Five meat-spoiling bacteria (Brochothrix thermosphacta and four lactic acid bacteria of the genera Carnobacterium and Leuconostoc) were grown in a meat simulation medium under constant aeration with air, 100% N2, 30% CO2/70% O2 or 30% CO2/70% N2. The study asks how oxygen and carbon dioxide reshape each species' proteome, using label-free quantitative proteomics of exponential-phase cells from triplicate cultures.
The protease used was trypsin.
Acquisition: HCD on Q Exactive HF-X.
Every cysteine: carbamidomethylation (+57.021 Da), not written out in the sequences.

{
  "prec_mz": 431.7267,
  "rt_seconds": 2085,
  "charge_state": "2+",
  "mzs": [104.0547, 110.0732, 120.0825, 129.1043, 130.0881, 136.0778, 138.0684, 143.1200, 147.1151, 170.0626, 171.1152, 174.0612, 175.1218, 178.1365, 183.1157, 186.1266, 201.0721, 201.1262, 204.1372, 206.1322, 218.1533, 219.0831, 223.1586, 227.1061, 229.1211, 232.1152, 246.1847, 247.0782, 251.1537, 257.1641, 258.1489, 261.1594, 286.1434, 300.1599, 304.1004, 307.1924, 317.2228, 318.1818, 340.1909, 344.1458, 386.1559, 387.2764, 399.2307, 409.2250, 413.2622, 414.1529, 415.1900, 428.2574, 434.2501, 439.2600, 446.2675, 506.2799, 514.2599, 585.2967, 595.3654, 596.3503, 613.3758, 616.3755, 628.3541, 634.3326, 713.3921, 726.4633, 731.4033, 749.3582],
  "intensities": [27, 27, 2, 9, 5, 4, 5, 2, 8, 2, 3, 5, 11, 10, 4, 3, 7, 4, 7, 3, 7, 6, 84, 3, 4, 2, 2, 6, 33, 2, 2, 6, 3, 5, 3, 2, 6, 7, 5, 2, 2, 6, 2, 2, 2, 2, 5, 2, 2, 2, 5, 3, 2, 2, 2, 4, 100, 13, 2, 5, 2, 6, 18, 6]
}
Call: MDGIEVAK
P(correct): 99%
Calculated monoisotopic mass: 861.4266 Da
Intensity explained: 24%
Backbone bonds with an ion: 7 of 7
Residues the ladder does not order: none
Ions assigned:
147.1151  y1
218.1533  y2
317.2228  y3
446.2675  y4
616.3755  y6
731.4033  y7
247.0782  b2
304.1004  b3
129.1043  y1-H2O
130.0881  y1-NH3
201.1262  y2-NH3
428.2574  y4-H2O
713.3921  y7-H2O
219.0831  a2
286.1434  int(DGI)
399.2307  int(GIEV)
415.1900  int(DGIE)
104.0547  imm. M
Probably co-isolated: LDAEGMVK, 2+, precursor 431.73. Ions: b2 229.1211, y2 246.1847, b3 300.1599, y4 434.2501, y6 634.3326, y7 749.3582